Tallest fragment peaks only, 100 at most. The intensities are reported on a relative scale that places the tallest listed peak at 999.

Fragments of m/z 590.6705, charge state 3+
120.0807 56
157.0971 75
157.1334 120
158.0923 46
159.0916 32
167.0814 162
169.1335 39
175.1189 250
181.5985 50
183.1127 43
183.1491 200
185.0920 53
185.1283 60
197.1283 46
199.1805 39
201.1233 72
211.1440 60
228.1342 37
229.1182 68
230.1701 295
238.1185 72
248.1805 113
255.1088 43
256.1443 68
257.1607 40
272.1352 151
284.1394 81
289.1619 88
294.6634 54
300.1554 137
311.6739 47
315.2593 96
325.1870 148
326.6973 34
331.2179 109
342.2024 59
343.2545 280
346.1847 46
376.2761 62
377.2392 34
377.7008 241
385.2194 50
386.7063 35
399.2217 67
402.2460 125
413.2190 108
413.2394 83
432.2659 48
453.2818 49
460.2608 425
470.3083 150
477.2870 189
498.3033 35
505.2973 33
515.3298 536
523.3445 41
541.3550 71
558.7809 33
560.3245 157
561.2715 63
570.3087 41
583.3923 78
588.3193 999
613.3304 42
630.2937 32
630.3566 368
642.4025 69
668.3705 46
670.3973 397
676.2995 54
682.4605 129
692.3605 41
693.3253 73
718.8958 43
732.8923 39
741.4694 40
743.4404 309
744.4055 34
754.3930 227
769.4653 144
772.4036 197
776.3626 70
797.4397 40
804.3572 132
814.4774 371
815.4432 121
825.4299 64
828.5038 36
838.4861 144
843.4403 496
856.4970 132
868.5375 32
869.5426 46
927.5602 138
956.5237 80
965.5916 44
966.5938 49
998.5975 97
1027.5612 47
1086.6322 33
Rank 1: (+229.16)-TEQPSALALDLINR
Posterior probability: 99%
Close rivals: -
Calculated mass: 1768.9886 Da
Mass error: +0.6 ppm
Matched intensity: 59%
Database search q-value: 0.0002
Protein: LDL receptor related protein 1B (Lrp1b, F1M443)
Location: 46-59
Protein's organism: Rattus norvegicus
Observed mass: 1768.990 Da
Order not shown by the fragments: P4-S5
Fragment matches:
internal PS-28	157.10
internal AL-28	157.13
y1-17	158.09
internal PS-18	167.08
y1	175.12
internal PS	185.09
internal AL	185.13
internal LD-28	201.12
internal IN	228.13
internal LD	229.12
intact tag	230.17
y2-17	272.14
y2	289.16
internal ALD	300.16
b1	331.22
internal LDL	342.20
y3-17	385.22
y3	402.25
internal LALD	413.24
a2	432.27
b2	460.26
y4-17	498.30
y4	515.33
a3	560.32
b3-18	570.31
b3	588.32
y5-17	613.33
y5	630.36
y6	743.44
a5	744.41
b5-18	754.39
b5	772.40
y7	814.48
a6	815.44
b6-18	825.43
b6	843.44
y8	927.56
b7	956.52
y9	998.60
b8	1027.56

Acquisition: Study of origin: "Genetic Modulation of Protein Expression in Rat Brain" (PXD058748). Sample origin: Rattus norvegicus. Sample details: material: whole brain. The proteins were cleaved with trypsin. The instrument was Orbitrap Fusion, and the fragmentation method was HCD.